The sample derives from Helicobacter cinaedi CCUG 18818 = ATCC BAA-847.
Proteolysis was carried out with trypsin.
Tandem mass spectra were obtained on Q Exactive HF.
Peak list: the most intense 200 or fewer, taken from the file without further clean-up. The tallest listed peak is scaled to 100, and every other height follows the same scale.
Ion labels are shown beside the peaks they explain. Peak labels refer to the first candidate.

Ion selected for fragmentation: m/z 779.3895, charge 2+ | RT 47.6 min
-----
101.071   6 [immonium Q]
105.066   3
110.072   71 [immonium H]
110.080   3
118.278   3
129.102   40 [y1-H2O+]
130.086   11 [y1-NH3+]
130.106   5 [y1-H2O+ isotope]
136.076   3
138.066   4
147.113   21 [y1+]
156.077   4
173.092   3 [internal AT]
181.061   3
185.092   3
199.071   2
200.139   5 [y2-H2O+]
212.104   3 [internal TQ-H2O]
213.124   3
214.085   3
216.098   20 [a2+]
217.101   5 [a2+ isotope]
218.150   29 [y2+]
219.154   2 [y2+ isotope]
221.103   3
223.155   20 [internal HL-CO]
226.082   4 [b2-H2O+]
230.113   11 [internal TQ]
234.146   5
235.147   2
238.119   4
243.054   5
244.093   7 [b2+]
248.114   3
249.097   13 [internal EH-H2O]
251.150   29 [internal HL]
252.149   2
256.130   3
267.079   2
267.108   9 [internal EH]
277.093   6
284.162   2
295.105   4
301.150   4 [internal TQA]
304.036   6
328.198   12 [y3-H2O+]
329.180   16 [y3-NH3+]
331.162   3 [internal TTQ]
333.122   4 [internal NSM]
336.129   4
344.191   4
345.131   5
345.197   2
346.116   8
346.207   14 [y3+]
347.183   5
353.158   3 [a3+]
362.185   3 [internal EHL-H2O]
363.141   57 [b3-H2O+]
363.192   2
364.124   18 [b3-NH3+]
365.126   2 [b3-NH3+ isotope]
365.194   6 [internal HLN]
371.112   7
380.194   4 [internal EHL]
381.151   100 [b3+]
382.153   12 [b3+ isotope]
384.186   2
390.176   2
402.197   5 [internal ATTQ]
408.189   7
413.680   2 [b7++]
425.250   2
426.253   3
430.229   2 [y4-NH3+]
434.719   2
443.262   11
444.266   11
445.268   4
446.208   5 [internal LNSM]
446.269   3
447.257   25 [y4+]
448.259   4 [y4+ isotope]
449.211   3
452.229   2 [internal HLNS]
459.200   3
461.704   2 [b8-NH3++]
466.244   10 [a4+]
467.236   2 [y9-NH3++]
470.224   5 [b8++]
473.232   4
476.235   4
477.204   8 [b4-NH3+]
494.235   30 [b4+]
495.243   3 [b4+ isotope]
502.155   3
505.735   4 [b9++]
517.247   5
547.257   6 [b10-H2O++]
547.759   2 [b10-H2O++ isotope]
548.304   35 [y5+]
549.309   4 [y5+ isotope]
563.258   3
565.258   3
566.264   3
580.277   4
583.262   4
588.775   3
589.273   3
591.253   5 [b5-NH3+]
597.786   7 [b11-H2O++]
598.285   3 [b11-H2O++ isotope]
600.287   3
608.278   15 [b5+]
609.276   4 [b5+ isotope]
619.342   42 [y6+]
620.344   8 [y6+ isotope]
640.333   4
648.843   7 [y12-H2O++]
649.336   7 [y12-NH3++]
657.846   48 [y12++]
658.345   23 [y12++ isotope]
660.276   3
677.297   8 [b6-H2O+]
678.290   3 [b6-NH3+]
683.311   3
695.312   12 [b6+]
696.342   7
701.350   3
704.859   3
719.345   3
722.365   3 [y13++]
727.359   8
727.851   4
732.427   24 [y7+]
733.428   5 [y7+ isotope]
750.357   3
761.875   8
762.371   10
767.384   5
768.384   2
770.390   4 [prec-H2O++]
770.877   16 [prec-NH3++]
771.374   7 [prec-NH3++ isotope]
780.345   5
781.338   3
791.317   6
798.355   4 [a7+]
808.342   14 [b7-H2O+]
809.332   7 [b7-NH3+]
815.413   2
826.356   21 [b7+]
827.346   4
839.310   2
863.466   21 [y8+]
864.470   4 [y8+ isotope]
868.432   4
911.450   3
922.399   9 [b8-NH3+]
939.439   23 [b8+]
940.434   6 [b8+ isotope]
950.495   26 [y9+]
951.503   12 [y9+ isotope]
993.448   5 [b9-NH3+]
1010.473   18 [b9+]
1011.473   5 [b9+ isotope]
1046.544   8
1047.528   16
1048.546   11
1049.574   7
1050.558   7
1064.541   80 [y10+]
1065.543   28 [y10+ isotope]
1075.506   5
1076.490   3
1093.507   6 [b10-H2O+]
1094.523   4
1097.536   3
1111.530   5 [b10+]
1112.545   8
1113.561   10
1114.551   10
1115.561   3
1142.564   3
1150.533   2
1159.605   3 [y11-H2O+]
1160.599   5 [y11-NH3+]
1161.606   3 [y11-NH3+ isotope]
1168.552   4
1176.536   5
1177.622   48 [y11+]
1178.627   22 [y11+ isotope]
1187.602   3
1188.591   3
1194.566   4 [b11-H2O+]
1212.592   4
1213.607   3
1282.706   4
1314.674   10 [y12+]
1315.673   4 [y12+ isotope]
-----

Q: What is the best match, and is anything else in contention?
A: NEHLNSMIATTQAK
Certainty: confident

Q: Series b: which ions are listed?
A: b2, b3, b4, b5, b6, b7, b8, b9 and b10.

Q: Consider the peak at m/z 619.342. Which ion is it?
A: That peak, m/z 619.342, is y6+: the last 6 residues (ATTQAK), charge 1+.

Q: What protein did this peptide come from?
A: Nickel cobalt outer membrane efflux protein (HCBAA847_0278, A0AAI8QGB9), residues 389 to 402; the same sequence is also encoded elsewhere (other genes: 1).

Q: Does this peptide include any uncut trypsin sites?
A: The peptide contains none.